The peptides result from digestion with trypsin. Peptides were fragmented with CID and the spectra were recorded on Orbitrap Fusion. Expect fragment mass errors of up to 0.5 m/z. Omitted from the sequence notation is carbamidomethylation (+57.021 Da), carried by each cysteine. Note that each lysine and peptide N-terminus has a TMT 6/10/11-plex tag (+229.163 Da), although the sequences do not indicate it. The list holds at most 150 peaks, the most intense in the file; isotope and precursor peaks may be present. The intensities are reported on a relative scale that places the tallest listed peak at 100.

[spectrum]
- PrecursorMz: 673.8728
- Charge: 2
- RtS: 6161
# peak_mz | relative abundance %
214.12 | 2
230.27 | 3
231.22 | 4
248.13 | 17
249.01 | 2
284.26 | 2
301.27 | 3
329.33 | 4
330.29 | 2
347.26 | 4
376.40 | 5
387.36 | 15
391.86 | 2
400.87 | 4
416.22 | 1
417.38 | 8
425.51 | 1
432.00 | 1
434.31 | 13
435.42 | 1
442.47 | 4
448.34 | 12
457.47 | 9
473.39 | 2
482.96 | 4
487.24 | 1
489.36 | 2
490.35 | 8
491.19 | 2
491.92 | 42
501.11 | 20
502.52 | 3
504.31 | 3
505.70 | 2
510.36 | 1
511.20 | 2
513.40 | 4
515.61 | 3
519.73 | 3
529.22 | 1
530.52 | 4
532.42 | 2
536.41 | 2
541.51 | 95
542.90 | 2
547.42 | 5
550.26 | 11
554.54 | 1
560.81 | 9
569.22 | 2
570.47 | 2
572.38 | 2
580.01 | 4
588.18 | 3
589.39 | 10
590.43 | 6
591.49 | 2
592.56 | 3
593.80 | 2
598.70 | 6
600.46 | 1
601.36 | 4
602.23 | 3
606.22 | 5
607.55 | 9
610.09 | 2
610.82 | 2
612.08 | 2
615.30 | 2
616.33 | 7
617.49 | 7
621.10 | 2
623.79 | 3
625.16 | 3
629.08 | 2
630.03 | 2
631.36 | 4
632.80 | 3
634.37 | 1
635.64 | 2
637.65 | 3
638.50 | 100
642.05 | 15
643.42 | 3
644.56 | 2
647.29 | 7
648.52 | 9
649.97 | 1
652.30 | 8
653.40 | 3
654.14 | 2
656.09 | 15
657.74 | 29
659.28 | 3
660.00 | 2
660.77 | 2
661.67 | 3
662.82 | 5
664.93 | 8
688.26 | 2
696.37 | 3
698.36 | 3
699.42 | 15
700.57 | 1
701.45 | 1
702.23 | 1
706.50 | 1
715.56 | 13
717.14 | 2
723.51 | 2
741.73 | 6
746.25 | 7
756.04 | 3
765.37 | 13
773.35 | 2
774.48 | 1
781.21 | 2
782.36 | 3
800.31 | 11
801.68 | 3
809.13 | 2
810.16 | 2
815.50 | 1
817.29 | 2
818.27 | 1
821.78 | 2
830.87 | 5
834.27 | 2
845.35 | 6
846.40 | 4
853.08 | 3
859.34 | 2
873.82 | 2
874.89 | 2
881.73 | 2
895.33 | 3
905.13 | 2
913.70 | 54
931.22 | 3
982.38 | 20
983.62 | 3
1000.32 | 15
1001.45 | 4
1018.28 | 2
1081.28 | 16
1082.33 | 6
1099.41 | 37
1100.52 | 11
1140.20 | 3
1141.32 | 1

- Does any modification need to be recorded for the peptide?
  No modifications to list.

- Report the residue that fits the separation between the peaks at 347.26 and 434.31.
  With a residue mass of 87.03, serine (S) matches the gap of 87.05.

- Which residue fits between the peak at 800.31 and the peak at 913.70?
  gap=113.39; residue=leucine or isoleucine (L/I); residue mass=113.08

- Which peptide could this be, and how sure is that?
  VLAGETLSVND (confidence 99%)

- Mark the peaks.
  y2 (248.13); a1 (301.27); b1 (329.33); y3 (347.26); y4 (434.31); y4 13C (435.42); b2 (442.47); b3 (513.40); y5 (547.42); y6-NH3 (631.36); y6 (648.52); parent-H2O 2+ (664.93); b5 (699.42); b5 13C (700.57); b6 (800.31); b7 (913.70); b9 (1099.41); b9 13C (1100.52)

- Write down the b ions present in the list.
  b1, b2, b3, b5, b6, b7 and b9.